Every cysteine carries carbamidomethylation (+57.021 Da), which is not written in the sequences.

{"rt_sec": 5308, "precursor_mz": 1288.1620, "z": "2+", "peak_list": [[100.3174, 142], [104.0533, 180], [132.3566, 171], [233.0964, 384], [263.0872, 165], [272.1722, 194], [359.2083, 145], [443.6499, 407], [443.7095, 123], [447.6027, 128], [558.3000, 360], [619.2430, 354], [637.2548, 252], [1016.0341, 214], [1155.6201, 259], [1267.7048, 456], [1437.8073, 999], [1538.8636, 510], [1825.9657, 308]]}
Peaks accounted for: 272.17 is y2 +PR, 359.21 is y3 +S, 558.30 is y5 +QA, 1267.70 is y12, 1437.81 is y14 +GI, 1538.86 is y15 +T, 1825.97 is y18 +ESA, 233.10 is b2 +TM, 637.25 is b6, 619.24 is b6-H2O, 263.09 is int(MM), 104.05 is immonium M
Potential peptides: {"TMMMAAIESATGIINAVQIAQASPR": 0.90}
Mods: none
Formula: C108H187N31O35S3
Precursor mass error: +4.9 ppm
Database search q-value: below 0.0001
Stretches of unproven order: T1-M2, M3-A6, E8-A10, G12-I13, I14-A20, Q21-A22, P24-R25

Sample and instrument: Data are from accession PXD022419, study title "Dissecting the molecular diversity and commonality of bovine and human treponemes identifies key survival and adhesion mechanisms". Experimental condition: material: cell pellet. Enzyme used for proteolysis: trypsin. Acquisition instrument: Q Exactive.